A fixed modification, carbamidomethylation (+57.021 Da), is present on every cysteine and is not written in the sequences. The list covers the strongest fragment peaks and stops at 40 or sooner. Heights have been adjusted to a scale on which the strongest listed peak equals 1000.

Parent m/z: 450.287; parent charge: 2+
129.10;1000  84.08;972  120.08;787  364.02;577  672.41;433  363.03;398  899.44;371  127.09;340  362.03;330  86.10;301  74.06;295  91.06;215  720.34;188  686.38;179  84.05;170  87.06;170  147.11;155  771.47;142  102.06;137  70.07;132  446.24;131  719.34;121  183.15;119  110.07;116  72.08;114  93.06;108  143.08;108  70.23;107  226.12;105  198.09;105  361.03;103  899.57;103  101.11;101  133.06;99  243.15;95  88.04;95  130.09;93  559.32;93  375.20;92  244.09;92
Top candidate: KVLLANNK
Match confidence: almost certain, 99%
Modifications: none
Elemental formula: C40H74N12O11
Theoretical neutral mass: 898.5600 Da
Matched intensity: 43%
Measured neutral mass: 898.559 Da
Order not fixed by the main ion series: none
Fragment ions:
72.08,immonium V
84.08,immonium K-NH3
86.10,immonium L/I
87.06,immonium N
101.11,a1
129.10,y1-H2O
130.09,y1-NH3
147.11,y1
243.15,y2-H2O
375.20,y3
446.24,y4
559.32,y5
672.41,y6
771.47,y7
899.57,parent

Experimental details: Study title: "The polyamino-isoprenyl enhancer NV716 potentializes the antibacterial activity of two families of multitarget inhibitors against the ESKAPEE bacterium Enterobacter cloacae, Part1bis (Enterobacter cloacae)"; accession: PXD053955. Origin (species): Enterobacter cloacae. Experimental condition: strain: ATCC 23355; material: cell lysate; extract: streptavidin enrichment of click-labelled proteins. For digestion, trypsin was used. Instrument | Q Exactive Plus. The peak lists were processed by MaxQuant, which moves fragments of known charge to their 1+ m/z.